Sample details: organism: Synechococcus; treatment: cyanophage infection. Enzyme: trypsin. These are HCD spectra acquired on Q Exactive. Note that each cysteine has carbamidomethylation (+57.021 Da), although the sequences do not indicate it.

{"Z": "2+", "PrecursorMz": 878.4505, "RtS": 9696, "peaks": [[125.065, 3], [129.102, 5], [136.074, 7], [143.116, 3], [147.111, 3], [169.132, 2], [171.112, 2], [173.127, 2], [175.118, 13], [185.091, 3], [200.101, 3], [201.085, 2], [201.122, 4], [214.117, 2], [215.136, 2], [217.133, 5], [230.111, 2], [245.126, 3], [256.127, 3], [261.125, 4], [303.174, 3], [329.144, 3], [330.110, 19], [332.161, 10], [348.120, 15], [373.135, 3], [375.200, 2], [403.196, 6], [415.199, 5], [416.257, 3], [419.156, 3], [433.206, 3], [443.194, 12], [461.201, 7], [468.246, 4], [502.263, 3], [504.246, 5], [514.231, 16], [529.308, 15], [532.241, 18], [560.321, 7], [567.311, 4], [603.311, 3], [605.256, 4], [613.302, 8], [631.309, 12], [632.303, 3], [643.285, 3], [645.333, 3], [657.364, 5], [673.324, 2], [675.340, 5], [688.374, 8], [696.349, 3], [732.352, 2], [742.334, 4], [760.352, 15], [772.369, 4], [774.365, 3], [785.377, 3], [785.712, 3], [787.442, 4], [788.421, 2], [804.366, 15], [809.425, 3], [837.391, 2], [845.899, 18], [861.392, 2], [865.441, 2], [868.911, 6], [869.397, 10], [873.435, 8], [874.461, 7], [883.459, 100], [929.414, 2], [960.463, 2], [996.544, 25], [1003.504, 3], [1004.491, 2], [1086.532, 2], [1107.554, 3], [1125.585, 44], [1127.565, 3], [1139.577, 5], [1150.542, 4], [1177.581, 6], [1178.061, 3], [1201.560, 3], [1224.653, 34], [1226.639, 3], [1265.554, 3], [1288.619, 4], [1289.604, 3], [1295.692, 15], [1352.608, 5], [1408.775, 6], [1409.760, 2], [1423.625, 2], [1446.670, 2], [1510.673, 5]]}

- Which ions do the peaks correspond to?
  [(143.116, "AV-CO internal"), (171.112, "AV internal"), (173.127, "SL-CO internal"), (175.118, "y1"), (201.085, "b2"), (201.122, "SL internal"), (261.125, "M[Oxidation]L internal"), (330.110, "b3-H2O"), (348.120, "b3"), (443.194, "b4-H2O"), (461.201, "b4"), (468.246, "b5-CH4SO"), (504.246, "a5"), (514.231, "b5-H2O"), (529.308, "y5"), (532.241, "b5"), (567.311, "b6-CH4SO"), (603.311, "a6"), (613.302, "b6-H2O"), (631.309, "b6"), (657.364, "y6"), (696.349, "b7-CH4SO"), (732.352, "a7"), (742.334, "b7-H2O"), (760.352, "b7"), (873.435, "b8"), (883.459, "y8"), (996.544, "y9"), (1125.585, "y10"), (1224.653, "y11"), (1295.692, "y12"), (1408.775, "y13")]

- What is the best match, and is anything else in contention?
  EAM[Oxidation]LAVEIPEQPGSLR
Confidence: 99%
Could also be: nothing close
Probable second peptide in the scan: FPSASDM[Oxidation]ESVQGSIQR/2 at m/z 877.91, with b2 245.126, y2 303.174, b3 332.161, b4 403.196, y3 416.257, b6 605.256, y6 688.374, y7 787.442, y10 1150.542, y12 1352.608, y14 1510.673